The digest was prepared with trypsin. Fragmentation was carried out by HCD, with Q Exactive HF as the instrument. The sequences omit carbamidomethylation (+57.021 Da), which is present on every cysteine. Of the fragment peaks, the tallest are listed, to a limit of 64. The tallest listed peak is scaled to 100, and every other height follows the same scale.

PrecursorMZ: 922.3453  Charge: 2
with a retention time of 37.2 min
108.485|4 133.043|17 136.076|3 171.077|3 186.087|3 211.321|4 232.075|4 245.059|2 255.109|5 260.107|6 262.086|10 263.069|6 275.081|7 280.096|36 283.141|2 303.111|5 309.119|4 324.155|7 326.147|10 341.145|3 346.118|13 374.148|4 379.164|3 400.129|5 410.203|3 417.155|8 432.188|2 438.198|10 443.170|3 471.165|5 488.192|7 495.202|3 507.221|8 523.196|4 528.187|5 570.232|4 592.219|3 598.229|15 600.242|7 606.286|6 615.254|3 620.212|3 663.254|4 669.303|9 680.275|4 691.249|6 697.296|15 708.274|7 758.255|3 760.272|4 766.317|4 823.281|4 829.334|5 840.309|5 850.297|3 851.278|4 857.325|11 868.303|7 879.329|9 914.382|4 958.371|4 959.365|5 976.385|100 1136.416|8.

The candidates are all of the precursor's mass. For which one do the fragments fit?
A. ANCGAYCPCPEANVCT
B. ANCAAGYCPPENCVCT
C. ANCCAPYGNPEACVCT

Best fit: B
Matches among the b and y ions: 4 for A, 11 for B and 4 for C.

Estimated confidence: near certain
Interpreted peaks: 133.043 -> immonium C(cam) | 136.076 -> immonium Y | 186.087 -> b2 | 232.075 -> int CA | 260.107 -> int CV | 262.086 -> y2-H2O | 275.081 -> int NC | 280.096 -> y2 | 303.111 -> int CAA | 324.155 -> int PPE | 341.145 -> int PEN | 346.118 -> b3 | 374.148 -> int NCV | 379.164 -> y3 | 400.129 -> b4-NH3 | 417.155 -> b4 | 438.198 -> int PPEN | 471.165 -> b5-NH3 | 488.192 -> b5 | 528.187 -> b6-NH3 | 598.229 -> int PPENC | 600.242 -> int PENCV | 691.249 -> b7-NH3 | 697.296 -> int PPENCV | 708.274 -> b7 | 760.272 -> int PENCVC | 840.309 -> a8 | 850.297 -> b8-H2O | 851.278 -> b8-NH3 | 868.303 -> b8 | 879.329 -> y7 | 958.371 -> y8-H2O | 959.365 -> y8-NH3 | 976.385 -> y8 | 1136.416 -> y9